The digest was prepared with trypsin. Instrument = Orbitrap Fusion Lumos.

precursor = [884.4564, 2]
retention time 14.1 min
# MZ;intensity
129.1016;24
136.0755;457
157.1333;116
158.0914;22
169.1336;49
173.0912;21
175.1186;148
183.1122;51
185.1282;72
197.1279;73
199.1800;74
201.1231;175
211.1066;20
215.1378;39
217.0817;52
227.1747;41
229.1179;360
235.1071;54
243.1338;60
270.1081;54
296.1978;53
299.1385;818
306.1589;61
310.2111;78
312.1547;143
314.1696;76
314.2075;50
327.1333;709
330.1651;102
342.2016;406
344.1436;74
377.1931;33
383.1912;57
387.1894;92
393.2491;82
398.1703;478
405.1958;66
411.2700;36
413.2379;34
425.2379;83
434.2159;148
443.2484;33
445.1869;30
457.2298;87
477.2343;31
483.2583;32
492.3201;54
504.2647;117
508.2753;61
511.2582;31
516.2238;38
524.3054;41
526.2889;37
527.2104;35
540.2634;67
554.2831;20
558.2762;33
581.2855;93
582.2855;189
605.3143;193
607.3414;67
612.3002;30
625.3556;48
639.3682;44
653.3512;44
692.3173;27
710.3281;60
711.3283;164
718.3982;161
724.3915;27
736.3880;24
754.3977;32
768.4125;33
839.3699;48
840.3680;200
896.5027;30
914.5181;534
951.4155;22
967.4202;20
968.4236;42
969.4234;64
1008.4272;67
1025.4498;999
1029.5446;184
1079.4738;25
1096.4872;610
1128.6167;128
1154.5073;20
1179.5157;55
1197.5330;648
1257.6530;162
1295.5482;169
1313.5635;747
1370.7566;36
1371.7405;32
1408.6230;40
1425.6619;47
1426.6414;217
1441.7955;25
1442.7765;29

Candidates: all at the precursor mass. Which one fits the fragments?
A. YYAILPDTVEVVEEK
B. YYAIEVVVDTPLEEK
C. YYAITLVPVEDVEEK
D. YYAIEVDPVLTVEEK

(D)

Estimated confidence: 0.99
Explained peaks: 129.1016 [y1-H2O]; 136.0755 [Y immonium]; 296.1978 [int(VLT-H2O)]; 299.1385 [a2]; 310.2111 [int(PVL)]; 312.1547 [int(VDP)]; 314.1696 [int(AIE)]; 314.2075 [int(VLT)]; 327.1333 [b2]; 330.1651 [int(TVE)]; 342.2016 [int(IEV)]; 344.1436 [int(EVD)]; 387.1894 [y3-H2O]; 398.1703 [b3]; 405.1958 [y3]; 413.2379 [int(AIEV)]; 425.2379 [int(DPVL)]; 443.2484 [int(LTVE)]; 457.2298 [int(IEVD)]; 477.2343 [int(YAIE)]; 483.2583 [a4]; 504.2647 [y4]; 511.2582 [b4]; 605.3143 [y5]; 639.3682 [int(PVLTVE)]; 718.3982 [y6]; 896.5027 [y8-H2O]; 914.5181 [y8]; 1029.5446 [y9]; 1128.6167 [y10]; 1257.6530 [y11]; 1370.7566 [y12]